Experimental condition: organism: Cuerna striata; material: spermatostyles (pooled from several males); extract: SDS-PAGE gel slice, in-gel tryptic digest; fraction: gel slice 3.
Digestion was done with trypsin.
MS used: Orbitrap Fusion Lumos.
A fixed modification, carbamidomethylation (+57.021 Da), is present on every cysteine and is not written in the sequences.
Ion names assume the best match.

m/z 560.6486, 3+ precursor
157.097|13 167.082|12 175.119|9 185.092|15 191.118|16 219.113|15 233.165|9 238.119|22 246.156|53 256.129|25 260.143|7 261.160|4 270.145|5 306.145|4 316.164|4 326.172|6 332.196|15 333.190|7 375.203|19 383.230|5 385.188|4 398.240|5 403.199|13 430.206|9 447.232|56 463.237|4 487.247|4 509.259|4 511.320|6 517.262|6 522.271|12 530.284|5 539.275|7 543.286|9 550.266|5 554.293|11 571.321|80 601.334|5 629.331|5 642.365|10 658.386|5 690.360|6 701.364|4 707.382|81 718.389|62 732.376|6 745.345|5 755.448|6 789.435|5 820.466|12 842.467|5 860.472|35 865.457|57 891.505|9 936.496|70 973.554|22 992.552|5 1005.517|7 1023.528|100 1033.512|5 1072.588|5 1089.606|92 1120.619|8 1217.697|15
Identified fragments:
  175.119 y1 +R
  333.190 y3 +TG
  447.232 y4 +N
  707.382 y6 +FI
  820.466 y7 +I
  891.505 y8 +A
  992.552 y9 +T
  1089.606 y10 +P
  1217.697 y11 +K
  219.113 b2 +FA
  332.196 b3 +L
  463.237 b4 +M
  789.435 b7 +KPT
  860.472 b8 +A
  973.554 b9 +I
  1120.619 b10 +F
  316.164 y3-17
  430.206 y4-17
  543.286 y5-17
  690.360 y6-17
  1072.588 y10-17
  842.467 b8-18
  191.118 a2
  270.145 PTA internal
  375.203 FIN internal
  383.230 PTAI internal
  398.240 KPTA internal
Top candidate: FALMKPTAIFINTGR (prob. 99%)
Modifications: none
Molecular formula: C78H126N20O19S
Calculated mass: 1678.9229 Da
Bonds covered: 12 of 14
Observed mass: 1678.924 Da